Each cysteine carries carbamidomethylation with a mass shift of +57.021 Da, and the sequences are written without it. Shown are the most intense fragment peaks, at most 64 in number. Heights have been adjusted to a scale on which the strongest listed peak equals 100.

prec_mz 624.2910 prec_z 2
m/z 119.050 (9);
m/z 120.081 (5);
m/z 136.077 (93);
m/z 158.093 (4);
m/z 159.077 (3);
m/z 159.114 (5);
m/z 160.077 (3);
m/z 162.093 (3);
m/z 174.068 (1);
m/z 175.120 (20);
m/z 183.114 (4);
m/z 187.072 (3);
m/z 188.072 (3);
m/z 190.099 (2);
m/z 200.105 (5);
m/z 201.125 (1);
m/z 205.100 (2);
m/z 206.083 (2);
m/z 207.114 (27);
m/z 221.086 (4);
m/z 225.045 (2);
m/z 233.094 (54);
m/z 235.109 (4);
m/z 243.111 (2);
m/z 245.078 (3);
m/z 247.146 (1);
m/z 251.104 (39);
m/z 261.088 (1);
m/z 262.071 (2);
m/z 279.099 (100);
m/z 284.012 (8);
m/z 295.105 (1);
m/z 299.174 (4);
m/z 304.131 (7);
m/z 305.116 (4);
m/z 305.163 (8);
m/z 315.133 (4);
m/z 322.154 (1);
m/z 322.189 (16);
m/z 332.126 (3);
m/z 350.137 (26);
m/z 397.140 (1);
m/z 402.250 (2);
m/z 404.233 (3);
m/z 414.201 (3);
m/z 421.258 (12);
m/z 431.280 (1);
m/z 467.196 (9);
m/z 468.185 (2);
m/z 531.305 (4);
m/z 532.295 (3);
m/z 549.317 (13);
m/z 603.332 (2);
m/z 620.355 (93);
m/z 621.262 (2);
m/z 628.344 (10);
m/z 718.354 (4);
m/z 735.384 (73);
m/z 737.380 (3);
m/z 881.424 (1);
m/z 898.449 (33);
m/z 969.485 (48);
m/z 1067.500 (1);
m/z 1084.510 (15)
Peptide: YDAYDAQVFR - almost certain
Matched intensity: 81%; Organism: Homo sapiens; Order taken from the database: none
Annotation:
mz,ion
175.120,y1
322.189,y2
421.258,y3
549.317,y4
620.355,y5
735.384,y6
898.449,y7
969.485,y8
1084.510,y9
279.099,b2
350.137,b3
158.093,y1-NH3
305.163,y2-NH3
404.233,y3-NH3
531.305,y4-H2O
532.295,y4-NH3
603.332,y5-NH3
718.354,y6-NH3
881.424,y7-NH3
261.088,b2-H2O
332.126,b3-H2O
251.104,a2
159.077,internal DA-CO
187.072,internal DA
200.105,internal AQ
207.114,internal AY-CO
235.109,internal AY
247.146,internal VF
299.174,internal AQV
315.133,internal DAQ
414.201,internal DAQV
120.081,imm. F
136.077,imm. Y

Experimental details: Taxonomy: Homo sapiens. Fragmented using HCD.